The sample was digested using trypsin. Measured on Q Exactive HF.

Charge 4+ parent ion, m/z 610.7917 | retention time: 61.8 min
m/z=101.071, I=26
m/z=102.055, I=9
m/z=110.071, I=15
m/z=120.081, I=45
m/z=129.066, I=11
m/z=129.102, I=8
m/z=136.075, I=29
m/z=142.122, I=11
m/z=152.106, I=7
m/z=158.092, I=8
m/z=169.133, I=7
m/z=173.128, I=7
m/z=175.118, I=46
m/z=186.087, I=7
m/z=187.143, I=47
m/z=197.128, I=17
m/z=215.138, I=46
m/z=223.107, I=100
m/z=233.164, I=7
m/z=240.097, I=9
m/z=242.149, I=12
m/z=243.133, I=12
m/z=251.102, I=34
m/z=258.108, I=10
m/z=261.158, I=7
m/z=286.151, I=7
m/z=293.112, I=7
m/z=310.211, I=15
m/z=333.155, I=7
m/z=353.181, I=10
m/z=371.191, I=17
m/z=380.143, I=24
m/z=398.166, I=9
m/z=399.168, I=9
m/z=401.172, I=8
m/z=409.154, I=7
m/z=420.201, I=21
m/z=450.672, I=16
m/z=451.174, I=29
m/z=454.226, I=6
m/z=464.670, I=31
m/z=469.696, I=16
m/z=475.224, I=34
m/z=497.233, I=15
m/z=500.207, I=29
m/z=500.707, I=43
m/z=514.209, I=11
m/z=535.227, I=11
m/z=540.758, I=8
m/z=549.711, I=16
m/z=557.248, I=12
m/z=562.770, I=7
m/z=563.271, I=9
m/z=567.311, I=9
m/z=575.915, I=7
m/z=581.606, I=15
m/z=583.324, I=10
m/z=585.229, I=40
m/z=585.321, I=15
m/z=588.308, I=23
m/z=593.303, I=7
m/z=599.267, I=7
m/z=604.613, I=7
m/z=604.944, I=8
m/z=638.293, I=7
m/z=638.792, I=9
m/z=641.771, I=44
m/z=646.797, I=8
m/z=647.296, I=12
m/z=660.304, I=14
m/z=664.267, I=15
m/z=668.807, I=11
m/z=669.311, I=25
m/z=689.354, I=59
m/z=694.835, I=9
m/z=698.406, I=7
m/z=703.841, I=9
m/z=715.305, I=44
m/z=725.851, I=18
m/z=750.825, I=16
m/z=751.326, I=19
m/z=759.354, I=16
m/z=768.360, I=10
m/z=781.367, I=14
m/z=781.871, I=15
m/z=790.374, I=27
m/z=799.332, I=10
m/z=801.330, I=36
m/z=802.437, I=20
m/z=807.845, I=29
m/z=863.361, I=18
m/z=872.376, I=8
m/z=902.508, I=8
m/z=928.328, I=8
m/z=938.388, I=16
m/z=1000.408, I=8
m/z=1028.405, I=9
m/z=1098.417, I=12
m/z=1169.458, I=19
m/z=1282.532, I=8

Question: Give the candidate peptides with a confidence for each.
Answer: LTIEQLQNAFLAC[Carbamidomethyl]HHEDMNR
Certainty: 0.99

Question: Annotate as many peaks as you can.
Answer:
Q immonium: 101.071
E immonium: 102.055
H immonium: 110.071
F immonium: 120.081
y1-NH3: 158.092
y1: 175.118
a2: 187.143
b2-H2O: 197.128
b2: 215.138
b3-H2O: 310.211
internal NAF: 333.155
internal IEQ-H2O: 353.181
internal IEQ: 371.191
y3: 420.201
y7(2+): 469.696
y4: 535.227
y8(2+): 549.711
b5-H2O: 567.311
y9(2+): 585.229
b5: 585.321
y10(2+): 641.771
y5: 664.267
b6: 698.406
y11(2+): 715.305
y12(2+): 750.825
y12(2+) isotope: 751.326
y13-NH3(2+): 799.332
y6: 801.330
y13(2+): 807.845
y14-NH3(2+): 863.361
y7: 938.388
y8: 1098.417
y9: 1169.458
y10: 1282.532

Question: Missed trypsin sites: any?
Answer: None.